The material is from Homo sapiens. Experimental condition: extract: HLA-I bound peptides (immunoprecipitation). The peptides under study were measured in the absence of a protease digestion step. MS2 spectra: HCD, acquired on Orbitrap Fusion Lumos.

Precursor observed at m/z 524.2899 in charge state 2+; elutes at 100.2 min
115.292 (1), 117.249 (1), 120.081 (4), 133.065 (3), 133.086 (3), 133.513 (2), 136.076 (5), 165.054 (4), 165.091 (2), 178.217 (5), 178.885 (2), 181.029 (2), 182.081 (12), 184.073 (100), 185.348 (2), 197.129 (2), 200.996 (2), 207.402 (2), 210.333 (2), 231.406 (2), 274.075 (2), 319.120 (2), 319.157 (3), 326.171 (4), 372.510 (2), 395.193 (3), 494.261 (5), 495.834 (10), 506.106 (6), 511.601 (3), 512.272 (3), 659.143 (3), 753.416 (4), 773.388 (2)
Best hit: [-17.0265]-QLTSVQLLY (confidence 0.99)
Chemical formula: C49H78N10O15; Calculated mass: 1046.5648 Da; Error: +0.4 ppm; Bond coverage: 4 of 8; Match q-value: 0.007; From protein: Intermembrane lipid transfer protein VPS13A (VPS13A, Q96RL7); Species: Homo sapiens; Order taken from the database: Q1-T3, S4-V5, Q6-L7
Assigned peaks:
115.292 1 unknown
117.249 1 unknown
120.081 4 unknown
133.065 3 unknown
133.086 3 unknown
133.513 2 unknown
136.076 5 imm. Y
165.054 4 unknown
165.091 2 unknown
178.217 5 unknown
178.885 2 unknown
181.029 2 unknown
182.081 12 y1
184.073 100 unknown
185.348 2 unknown
197.129 2 a2
200.996 2 unknown
207.402 2 unknown
210.333 2 unknown
231.406 2 unknown
274.075 2 unknown
319.120 2 unknown
319.157 3 unknown
326.171 4 b3
372.510 2 unknown
395.193 3 b4-18
494.261 5 b5-18
495.834 10 unknown
506.106 6 unknown
511.601 3 unknown
512.272 3 b5
659.143 3 unknown
753.416 4 b7
773.388 2 unknown